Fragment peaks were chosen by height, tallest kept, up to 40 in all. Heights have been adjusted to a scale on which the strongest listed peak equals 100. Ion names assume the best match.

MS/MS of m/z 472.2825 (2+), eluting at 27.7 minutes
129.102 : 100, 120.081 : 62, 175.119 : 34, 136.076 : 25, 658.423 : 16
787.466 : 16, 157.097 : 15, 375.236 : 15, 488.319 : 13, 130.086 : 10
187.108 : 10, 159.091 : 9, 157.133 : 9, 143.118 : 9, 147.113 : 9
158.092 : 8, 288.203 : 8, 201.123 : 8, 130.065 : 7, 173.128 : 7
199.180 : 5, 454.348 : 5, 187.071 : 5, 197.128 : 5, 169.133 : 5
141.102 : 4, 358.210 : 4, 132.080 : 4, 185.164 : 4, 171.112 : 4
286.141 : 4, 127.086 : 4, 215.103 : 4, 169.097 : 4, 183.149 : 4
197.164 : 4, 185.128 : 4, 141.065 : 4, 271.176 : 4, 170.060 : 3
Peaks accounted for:
m/z 175.119: y1 +R
m/z 288.203: y2 +L
m/z 375.236: y3 +S
m/z 488.319: y4 +I
m/z 658.423: y6 +GL
m/z 787.466: y7 +E
m/z 157.097: b2 +GV
m/z 286.141: b3 +E
m/z 158.092: y1-NH3
m/z 271.176: y2-NH3
m/z 358.210: y3-NH3
m/z 129.102: a2
m/z 143.118: int(GL-CO)
m/z 171.112: int(GL)
m/z 173.128: int(IS-CO)
m/z 187.071: int(EG)
m/z 201.123: int(IS)
Sequence: GVEGLISLR
How sure: 99%
Precursor error: +0.7 ppm; Cleavages seen: 6 of 8; Residues whose order the peaks leave open: G1-V2, G4-L5

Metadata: Sample conditions: organism: polyphosphate accumulating organism enrichment (Ca. Accumulibacter, Dechloromonas); material: extracellular polymeric substances of enrichment biomass; treatment: 13C-acetate labelling; medium: mineral medium with acetate and yeast extract; setting: anaerobic-aerobic sequencing batch reactor, end of aerobic phase; extract: alkaline EPS extraction (0.1 M NaOH, 80 °C). The peptides come from proteins digested with trypsin. Instrument: Q Exactive, HCD.